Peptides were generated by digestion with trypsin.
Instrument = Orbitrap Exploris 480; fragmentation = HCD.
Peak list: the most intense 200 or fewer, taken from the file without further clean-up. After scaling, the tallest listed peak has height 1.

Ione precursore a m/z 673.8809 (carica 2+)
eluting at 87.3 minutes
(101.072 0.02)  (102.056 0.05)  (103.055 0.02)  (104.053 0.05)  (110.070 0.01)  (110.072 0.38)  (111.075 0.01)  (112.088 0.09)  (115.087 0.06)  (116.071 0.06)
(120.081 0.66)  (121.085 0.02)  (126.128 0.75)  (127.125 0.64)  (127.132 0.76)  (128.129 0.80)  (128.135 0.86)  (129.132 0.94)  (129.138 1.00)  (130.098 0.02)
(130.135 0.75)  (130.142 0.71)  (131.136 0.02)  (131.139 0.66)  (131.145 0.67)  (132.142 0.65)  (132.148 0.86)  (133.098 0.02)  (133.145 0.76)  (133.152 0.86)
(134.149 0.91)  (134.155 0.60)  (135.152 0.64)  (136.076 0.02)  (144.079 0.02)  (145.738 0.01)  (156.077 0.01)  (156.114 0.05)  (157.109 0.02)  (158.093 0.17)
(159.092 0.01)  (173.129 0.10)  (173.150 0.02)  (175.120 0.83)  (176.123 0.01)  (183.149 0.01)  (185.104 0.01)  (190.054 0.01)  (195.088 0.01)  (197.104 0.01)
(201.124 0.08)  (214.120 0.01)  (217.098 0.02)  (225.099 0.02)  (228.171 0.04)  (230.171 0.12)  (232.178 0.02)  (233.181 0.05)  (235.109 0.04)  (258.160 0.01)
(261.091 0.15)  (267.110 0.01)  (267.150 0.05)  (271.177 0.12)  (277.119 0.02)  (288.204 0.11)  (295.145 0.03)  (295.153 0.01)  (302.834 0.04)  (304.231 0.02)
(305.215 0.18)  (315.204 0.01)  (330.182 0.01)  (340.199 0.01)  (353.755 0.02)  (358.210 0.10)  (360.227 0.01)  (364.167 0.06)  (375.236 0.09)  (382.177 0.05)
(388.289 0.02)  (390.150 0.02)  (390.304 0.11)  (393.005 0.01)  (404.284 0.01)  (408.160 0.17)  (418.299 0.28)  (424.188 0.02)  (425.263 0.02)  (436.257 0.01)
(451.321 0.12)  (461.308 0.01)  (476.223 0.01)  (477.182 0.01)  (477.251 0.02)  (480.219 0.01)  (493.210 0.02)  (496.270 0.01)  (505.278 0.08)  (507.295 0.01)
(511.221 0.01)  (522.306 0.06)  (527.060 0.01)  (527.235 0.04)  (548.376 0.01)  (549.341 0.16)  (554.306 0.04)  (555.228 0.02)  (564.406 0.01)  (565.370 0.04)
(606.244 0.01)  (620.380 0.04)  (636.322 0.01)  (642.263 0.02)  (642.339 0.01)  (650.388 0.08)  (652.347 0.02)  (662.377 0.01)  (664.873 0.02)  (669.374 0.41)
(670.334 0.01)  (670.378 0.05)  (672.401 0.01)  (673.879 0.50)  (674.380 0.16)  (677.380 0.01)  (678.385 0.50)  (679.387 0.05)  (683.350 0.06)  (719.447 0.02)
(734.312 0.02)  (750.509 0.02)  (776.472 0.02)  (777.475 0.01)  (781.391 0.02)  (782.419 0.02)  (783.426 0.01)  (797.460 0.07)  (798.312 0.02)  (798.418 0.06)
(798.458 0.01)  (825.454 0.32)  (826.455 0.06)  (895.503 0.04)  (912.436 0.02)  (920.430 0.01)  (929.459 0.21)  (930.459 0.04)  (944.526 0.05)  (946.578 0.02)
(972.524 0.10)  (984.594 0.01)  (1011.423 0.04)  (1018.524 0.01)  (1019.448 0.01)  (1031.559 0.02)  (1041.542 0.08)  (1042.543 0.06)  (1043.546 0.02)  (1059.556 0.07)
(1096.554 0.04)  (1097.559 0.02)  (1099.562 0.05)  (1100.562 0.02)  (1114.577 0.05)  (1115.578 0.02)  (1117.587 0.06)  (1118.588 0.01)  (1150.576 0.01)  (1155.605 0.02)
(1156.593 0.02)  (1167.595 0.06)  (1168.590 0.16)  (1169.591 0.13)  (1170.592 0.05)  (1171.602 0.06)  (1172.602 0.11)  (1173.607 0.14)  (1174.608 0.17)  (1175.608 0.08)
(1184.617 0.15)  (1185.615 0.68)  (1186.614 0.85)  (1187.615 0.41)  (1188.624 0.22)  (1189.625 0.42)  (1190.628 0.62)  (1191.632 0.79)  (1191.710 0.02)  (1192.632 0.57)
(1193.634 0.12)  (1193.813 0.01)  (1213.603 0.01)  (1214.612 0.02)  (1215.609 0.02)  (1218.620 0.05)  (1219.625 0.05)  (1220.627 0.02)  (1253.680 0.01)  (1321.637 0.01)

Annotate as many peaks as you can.
* 175.120 = y1 +R
* 288.204 = y2 +L
* 375.236 = y3 +S
* 522.306 = y4 +F
* 669.374 = y5 +F
* 798.418 = y6 +E
* 929.459 = y7 +M
* 418.299 = b1 +(tmtpro)-I
* 549.341 = b2 +M
* 678.385 = b3 +E
* 825.454 = b4 +F
* 972.524 = b5 +F
* 1059.556 = b6 +S
* 157.109 = y1-H2O
* 158.093 = y1-NH3
* 271.177 = y2-NH3
* 358.210 = y3-NH3
* 505.278 = y4-NH3
* 652.347 = y5-NH3
* 781.391 = y6-NH3
* 912.436 = y7-NH3
* 1041.542 = b6-H2O
* 390.304 = a1
* 650.388 = a3
* 797.460 = a4
* 944.526 = a5
* 1031.559 = a6
* 664.873 = p-H2O++
* 673.879 = p++
* 364.167 = internal-FFS-H2O
* 382.177 = internal-FFS
* 390.150 = internal-MEF-H2O
* 408.160 = internal-MEF
* 424.188 = internal-EFF
* 511.221 = internal-EFFS
* 555.228 = internal-MEFF
* 102.056 = Imm-E
* 104.053 = Imm-M
* 112.088 = Imm-R-NH3
* 120.081 = Imm-F
* 305.215 = intact tag
* 126.128 = tag reporter
* 127.125 = tag reporter
* 127.132 = tag reporter
* 128.129 = tag reporter
* 128.135 = tag reporter
* 129.132 = tag reporter
* 129.138 = tag reporter
* 130.135 = tag reporter
* 130.142 = tag reporter
* 131.136 = tag reporter
* 131.139 = tag reporter
* 131.145 = tag reporter
* 132.142 = tag reporter
* 132.148 = tag reporter
* 133.145 = tag reporter
* 133.152 = tag reporter
* 134.149 = tag reporter
* 134.155 = tag reporter
* 135.152 = tag reporter
* 121.085 = Imm-F isotope
* 176.123 = y1 isotope
* 670.378 = y5 isotope
* 674.380 = p++ isotope
* 679.387 = b3 isotope
* 798.458 = a4 isotope
* 826.455 = b4 isotope
* 930.459 = y7 isotope
* 1042.543 = b6-H2O isotope
* 1043.546 = b6-H2O 2nd isotope

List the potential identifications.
{"(tmtpro)-IMEFFSLR": "very high"}